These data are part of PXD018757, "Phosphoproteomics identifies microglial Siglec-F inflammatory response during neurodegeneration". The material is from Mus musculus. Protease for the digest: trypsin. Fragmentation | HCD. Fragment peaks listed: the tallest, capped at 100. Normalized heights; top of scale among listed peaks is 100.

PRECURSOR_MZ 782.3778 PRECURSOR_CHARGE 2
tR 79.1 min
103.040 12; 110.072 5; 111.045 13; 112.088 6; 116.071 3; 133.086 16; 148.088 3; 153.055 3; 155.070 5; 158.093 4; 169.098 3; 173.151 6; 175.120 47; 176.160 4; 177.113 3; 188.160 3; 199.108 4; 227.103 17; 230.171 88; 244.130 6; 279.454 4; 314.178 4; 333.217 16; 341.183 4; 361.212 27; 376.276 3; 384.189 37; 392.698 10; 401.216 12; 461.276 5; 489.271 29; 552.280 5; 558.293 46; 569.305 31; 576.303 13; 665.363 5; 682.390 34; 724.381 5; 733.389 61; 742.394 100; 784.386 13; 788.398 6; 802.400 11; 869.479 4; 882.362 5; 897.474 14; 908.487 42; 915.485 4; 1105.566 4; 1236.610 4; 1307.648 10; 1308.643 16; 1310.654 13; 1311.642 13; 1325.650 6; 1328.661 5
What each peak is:
* 175.120 = y1 +R
* 401.216 = y3 +PE
* 569.305 = y5 +PA
* 682.390 = y6 +L
* 908.487 = y8 +PE
* 361.212 = b1 +[TMT6plex]-M
* 489.271 = b2 +Q
* 882.362 = b5 +S[Phospho]PE
* 158.093 = y1-17
* 384.189 = y3-17
* 552.280 = y5-17
* 665.363 = y6-17
* 1105.566 = y10-98
* 558.293 = b3-98
* 784.386 = b5-98
* 897.474 = b6-98
* 333.217 = a1
* 461.276 = a2
* 733.389 = parent-98^2
* 169.098 = int. PA
* 199.108 = int. PE-28
* 227.103 = int. PE
* 112.088 = R-17 immonium
* 230.171 = intact tag
Top candidate: [TMT6plex]-MQS[Phospho]PELPAPER (0.99)
Formula: C61[13C]4H108N16[15N]O23PS; Mass error: +2.8 ppm; Measured neutral mass: 1562.741 Da; Residues whose order the peaks leave open: P4-E5, P7-A8, P9-E10